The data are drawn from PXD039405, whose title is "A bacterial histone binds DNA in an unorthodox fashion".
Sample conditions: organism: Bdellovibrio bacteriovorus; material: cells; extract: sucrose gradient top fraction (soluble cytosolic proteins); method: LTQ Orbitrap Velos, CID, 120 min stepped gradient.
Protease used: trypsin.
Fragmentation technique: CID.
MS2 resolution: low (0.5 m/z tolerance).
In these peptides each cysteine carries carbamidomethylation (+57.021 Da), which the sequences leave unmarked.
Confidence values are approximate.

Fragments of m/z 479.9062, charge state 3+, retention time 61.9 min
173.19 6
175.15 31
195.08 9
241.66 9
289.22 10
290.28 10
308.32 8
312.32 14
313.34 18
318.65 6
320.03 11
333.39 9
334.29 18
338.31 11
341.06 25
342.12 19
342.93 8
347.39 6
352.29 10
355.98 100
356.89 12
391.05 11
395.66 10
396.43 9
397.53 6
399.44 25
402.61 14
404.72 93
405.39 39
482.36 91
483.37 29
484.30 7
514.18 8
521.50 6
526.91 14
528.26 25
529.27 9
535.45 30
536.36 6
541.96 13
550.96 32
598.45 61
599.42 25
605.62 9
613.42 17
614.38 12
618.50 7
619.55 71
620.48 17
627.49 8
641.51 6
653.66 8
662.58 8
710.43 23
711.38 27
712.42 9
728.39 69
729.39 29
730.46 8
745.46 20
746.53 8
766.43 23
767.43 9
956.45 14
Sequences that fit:
1. SLHEFNPMLGHR (prob. 99%)
Modifications: none
Formula: C63H96N20O17S
Theoretical neutral mass: 1436.6983 Da
Share of listed intensity explained: 44%
Bond coverage: 8 of 11
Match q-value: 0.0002
Precursor neutral mass: 1436.697 Da
Stretches of unproven order: S1-L2, E4-N6
Fragment matches:
173.19: a2
175.15: y1
241.66: y4^2+
312.32: y2
338.31: b3
355.98: y6^2+
482.36: y4
483.37: y4 isotope
535.45: b9^2+
550.96: y9^2+
613.42: y5
619.55: y10^2+
710.43: y6
728.39: b6
729.39: b6 isotope
956.45: b8